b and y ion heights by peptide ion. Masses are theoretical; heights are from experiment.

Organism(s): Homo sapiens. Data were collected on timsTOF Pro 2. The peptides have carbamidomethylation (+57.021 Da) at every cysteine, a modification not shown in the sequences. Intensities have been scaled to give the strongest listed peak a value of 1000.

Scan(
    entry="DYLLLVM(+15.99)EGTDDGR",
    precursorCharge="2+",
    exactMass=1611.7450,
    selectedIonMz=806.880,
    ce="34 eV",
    msms={
    279.098: (567, "b2"),
    392.182: (726, "b3"),
    462.194: (583, "y4"),
    505.266: (1000, "b4"),
    563.242: (552, "y5"),
    618.350: (532, "b5"),
    620.263: (373, "y6"),
    717.418: (512, "b6"),
    749.306: (409, "y7"),
    864.454: (560, "b7"),
    896.341: (865, "y8"),
    995.410: (393, "y9"),
    1050.518: (87, "b9"),
    1108.494: (540, "y10"),
    1151.565: (194, "b10"),
    1221.578: (71, "y11")
}
)

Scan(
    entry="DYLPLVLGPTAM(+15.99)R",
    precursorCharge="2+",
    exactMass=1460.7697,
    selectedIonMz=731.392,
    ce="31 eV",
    msms={
    279.098: (706, "b2"),
    392.182: (356, "b3"),
    591.292: (402, "y5"),
    648.313: (639, "y6"),
    701.387: (516, "b6"),
    761.397: (752, "y7"),
    814.471: (1000, "b7"),
    860.466: (593, "y8"),
    1070.603: (253, "y10")
}
)

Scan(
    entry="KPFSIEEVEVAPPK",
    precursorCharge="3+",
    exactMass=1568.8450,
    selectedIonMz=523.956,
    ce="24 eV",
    msms={
    244.166: (664, "y2"),
    341.218: (776, "y3"),
    351.695: (1000, "b6²⁺"),
    373.223: (481, "b3"),
    412.255: (649, "y4"),
    416.216: (907, "b7²⁺"),
    460.255: (360, "b4"),
    511.324: (453, "y5"),
    530.271: (607, "b9²⁺"),
    573.340: (458, "b5"),
    615.324: (664, "b11²⁺"),
    640.366: (869, "y6"),
    702.382: (649, "b6"),
    739.435: (369, "y7"),
    831.425: (958, "b7"),
    868.477: (369, "y8"),
    930.493: (696, "b8"),
    1059.536: (285, "b9")
}
)

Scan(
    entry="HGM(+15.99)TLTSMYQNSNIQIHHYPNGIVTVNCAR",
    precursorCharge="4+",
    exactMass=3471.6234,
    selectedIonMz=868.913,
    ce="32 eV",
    msms={
    519.723: (1000, "b9²⁺"),
    520.230: (650, "y4"),
    619.298: (421, "y5"),
    720.346: (470, "y6"),
    744.334: (120, "b7"),
    875.375: (530, "b8"),
    875.944: (896, "y15²⁺")
}
)

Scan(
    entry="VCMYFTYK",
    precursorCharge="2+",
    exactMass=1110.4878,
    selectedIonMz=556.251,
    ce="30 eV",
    msms={
    260.106: (697, "b2"),
    310.176: (664, "y2"),
    391.147: (1000, "b3"),
    411.224: (959, "y3"),
    558.292: (754, "y4"),
    701.279: (467, "b5"),
    721.356: (705, "y5"),
    852.396: (533, "y6"),
    1012.427: (508, "y7")
}
)

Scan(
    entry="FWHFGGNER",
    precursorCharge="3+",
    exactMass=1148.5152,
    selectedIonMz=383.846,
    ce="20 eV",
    msms={
    304.162: (651, "y2"),
    338.156: (512, "b5²⁺"),
    340.162: (597, "y6²⁺"),
    408.691: (179, "y7²⁺"),
    418.204: (421, "y3"),
    471.214: (867, "b3"),
    475.226: (421, "y4"),
    501.731: (676, "y8²⁺"),
    532.247: (1000, "y5"),
    618.282: (339, "b4"),
    675.304: (467, "b5"),
    679.316: (661, "y6"),
    732.325: (391, "b6"),
    816.375: (276, "y7")
}
)

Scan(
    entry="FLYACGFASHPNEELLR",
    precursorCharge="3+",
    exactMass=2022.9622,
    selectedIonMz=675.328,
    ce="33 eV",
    msms={
    495.260: (616, "b4"),
    530.330: (1000, "y4"),
    656.836: (804, "y11²⁺"),
    685.347: (725, "y12²⁺"),
    765.362: (862, "y13²⁺"),
    800.880: (674, "y14²⁺"),
    870.468: (500, "y7"),
    882.412: (565, "y15²⁺"),
    938.954: (609, "y16²⁺"),
    1007.527: (246, "y8"),
    1094.559: (486, "y9")
}
)

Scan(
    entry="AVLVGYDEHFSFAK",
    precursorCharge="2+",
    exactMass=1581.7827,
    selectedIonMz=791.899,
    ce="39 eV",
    msms={
    218.150: (911, "y2"),
    284.197: (532, "b3"),
    365.218: (1000, "y3"),
    440.287: (524, "b5"),
    452.250: (298, "y4"),
    599.319: (589, "y5"),
    603.350: (677, "b6"),
    718.377: (629, "b7"),
    736.378: (427, "y6"),
    847.420: (298, "b8"),
    865.420: (726, "y7"),
    980.447: (355, "y8"),
    984.479: (355, "b9"),
    1131.547: (541, "b10"),
    1143.510: (524, "y9"),
    1200.532: (363, "y10"),
    1218.579: (557, "b11"),
    1299.600: (653, "y11"),
    1412.684: (403, "y12"),
    1511.753: (105, "y13")
}
)

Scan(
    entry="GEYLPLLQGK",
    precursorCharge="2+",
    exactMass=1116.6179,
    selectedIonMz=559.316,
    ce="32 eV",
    msms={
    350.135: (426, "b3"),
    445.277: (336, "y4"),
    558.361: (238, "y5"),
    655.414: (1000, "y6"),
    768.498: (457, "y7"),
    931.561: (266, "y8")
}
)

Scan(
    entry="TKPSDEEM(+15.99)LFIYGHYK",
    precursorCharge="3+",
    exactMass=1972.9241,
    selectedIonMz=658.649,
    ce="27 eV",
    msms={
    230.150: (305, "b2"),
    310.176: (193, "y2"),
    334.164: (177, "y5²⁺"),
    390.706: (315, "y6²⁺"),
    447.235: (127, "y3"),
    467.695: (313, "b8²⁺"),
    504.257: (119, "y4"),
    520.782: (195, "y8²⁺"),
    524.237: (208, "b9²⁺"),
    529.262: (49, "b5"),
    597.771: (31, "b10²⁺"),
    667.320: (145, "y5"),
    780.404: (359, "y6"),
    787.347: (65, "b7"),
    832.885: (206, "b14²⁺"),
    872.898: (1000, "y14²⁺"),
    927.472: (247, "y7"),
    934.382: (130, "b8"),
    1040.556: (135, "y8"),
    1047.466: (209, "b9"),
    1187.592: (145, "y9"),
    1194.535: (136, "b10")
}
)